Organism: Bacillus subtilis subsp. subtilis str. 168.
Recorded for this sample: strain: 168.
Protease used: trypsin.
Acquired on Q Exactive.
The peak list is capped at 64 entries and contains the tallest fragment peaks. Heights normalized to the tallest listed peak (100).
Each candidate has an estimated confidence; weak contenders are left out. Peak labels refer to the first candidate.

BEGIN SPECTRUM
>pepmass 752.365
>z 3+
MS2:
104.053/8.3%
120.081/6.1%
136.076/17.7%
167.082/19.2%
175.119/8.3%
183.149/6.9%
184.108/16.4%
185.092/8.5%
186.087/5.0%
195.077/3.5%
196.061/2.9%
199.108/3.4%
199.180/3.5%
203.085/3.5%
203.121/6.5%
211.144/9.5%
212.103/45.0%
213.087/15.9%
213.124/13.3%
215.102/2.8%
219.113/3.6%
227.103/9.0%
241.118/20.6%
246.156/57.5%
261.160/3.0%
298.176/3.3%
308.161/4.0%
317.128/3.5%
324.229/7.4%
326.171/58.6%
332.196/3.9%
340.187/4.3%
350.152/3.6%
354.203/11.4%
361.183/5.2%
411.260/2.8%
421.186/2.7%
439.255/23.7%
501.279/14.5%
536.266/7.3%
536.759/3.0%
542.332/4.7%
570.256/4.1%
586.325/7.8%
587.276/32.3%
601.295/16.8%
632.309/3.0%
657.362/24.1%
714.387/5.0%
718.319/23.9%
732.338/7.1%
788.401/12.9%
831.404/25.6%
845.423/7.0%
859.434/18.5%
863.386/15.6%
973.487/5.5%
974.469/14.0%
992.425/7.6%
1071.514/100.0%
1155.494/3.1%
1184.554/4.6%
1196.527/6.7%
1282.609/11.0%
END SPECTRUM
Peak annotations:
175.119 y1 +R
246.156 y2 +A
361.183 y3 +D
587.276 y5 +PE
718.319 y6 +M
831.404 y7 +I
974.469 y8 +E(+14.02)
1071.514 y9 +P
536.266 y9 2+
1282.609 y11 +PN
213.087 b2 +DP
326.171 b3 +I
439.255 b4 +I
586.325 b5 +F
657.362 b6 +A
788.401 b7 +M
859.434 b8 +A
973.487 b9 +N
570.256 y5-NH3
195.077 b2-H2O
308.161 b3-H2O
185.092 a2
298.176 a3
411.260 a4
183.149 int. PI-CO
184.108 int. NP-CO
186.087 int. AN
199.108 int. PE-CO
203.085 int. AM
211.144 int. PI
212.103 int. NP
213.124 int. PE(+14.02)-CO
219.113 int. FA
227.103 int. PE
241.118 int. PE(+14.02)
261.160 int. IF
317.128 int. MAN
324.229 int. PII
332.196 int. IFA
350.152 int. FAM
354.203 int. PE(+14.02)I
542.332 int. PIIFA
104.053 imm. M
120.081 imm. F
Putative peptide: DPIIFAMANPNPE(+14.02)IMPEDAR
Reliability: fairly high
PTMs: methylation on E13
Monoisotopic mass: 2254.0762 Da
Cleavages seen: 16 of 19
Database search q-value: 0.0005
Organism: Bacillus subtilis
Order not shown by the fragments: D1-P2, P10-N11, P16-E17